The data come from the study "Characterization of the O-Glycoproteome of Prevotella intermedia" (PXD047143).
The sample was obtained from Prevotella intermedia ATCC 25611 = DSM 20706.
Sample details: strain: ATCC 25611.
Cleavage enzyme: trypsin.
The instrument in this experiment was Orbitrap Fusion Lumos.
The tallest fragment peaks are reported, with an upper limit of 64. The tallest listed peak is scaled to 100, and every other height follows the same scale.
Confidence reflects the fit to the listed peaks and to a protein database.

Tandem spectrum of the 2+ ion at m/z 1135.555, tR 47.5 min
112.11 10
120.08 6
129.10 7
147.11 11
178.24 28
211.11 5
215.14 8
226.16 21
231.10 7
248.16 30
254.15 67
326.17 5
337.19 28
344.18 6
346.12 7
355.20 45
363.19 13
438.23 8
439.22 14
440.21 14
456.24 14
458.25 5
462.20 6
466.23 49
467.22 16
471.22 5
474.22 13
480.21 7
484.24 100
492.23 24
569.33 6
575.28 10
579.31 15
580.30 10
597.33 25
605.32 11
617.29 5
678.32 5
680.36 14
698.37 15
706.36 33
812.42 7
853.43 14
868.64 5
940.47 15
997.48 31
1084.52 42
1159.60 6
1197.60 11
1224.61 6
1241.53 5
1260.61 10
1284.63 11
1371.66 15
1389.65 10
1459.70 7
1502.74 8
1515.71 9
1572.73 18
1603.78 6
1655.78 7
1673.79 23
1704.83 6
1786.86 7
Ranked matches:
1. [+26.0157]-INTEITGGSSSISGSFTIEDTK, 85%
2. something unlisted, 15%
Modified residues: an acetaldehyde adduct on the N-terminus; Calculated mass: 2269.0962 Da; Explained intensity: 82%; Cleavages seen: 20 of 21; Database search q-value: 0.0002; Protein's organism: Prevotella intermedia; Observed mass: 2269.095 Da; Stretches of unproven order: I1-N2
Explained peaks: 112.11 (a1), 120.08 (Imm-F), 129.10 (y1-H2O), 147.11 (y1), 215.14 (internal IT), 226.16 (a2), 231.10 (internal TE), 248.16 (y2), 254.15 (b2), 326.17 (internal TEI-H2O), 337.19 (b3-H2O), 344.18 (internal TEI), 346.12 (internal EDT), 355.20 (b3), 363.19 (y3), 456.24 (a4), 466.23 (b4-H2O), 467.22 (b4-NH3), 474.22 (y4-H2O), 484.24 (b4), 492.23 (y4), 569.33 (a5), 579.31 (b5-H2O), 580.30 (b5-NH3), 597.33 (b5), 605.32 (y5), 680.36 (b6-H2O), 698.37 (b6), 706.36 (y6), 812.42 (b8), 853.43 (y7), 940.47 (y8), 997.48 (y9), 1084.52 (y10), 1197.60 (y11), 1284.63 (y12), 1371.66 (y13), 1515.71 (y15), 1572.73 (y16), 1655.78 (y17-H2O), 1673.79 (y17), 1786.86 (y18)